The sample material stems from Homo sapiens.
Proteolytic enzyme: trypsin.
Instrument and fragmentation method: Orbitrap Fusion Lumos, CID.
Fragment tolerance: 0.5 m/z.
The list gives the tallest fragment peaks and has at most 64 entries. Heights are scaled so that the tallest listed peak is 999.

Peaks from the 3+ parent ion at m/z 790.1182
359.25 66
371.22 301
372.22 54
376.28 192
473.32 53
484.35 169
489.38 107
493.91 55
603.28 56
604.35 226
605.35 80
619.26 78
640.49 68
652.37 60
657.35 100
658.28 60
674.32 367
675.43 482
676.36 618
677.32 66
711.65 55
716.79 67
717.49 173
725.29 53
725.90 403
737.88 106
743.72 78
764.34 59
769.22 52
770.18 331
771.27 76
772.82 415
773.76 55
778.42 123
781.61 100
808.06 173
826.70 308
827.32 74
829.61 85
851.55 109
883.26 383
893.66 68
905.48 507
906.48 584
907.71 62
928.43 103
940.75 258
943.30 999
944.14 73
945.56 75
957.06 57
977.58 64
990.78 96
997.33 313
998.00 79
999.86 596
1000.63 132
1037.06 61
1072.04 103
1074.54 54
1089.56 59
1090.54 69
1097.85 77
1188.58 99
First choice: [+229.1629]-TLLGPAYGSPIEQTQVLPVR
Conf.: 90%
PTMs: a TMT 6/10/11-plex tag on the N-terminus | Formula: C105[13C]4H179N26[15N]O31 | Theoretical neutral mass: 2367.3365 Da | Taxon: Homo sapiens | Measured neutral mass: 2367.333 Da
Identified fragments:
y3: 371.22
y3 13C: 372.22
y4: 484.35
y11 2+: 640.49
b13-H2O 2+: 770.18
y15 2+ or b14 2+: 829.61
b15 2+: 893.66
y17 2+: 906.48
y8: 940.75
b16 2+: 943.30
b7: 945.56
b17-H2O 2+: 990.78
b17 2+: 999.86
b9: 1089.56
b19 2+: 1097.85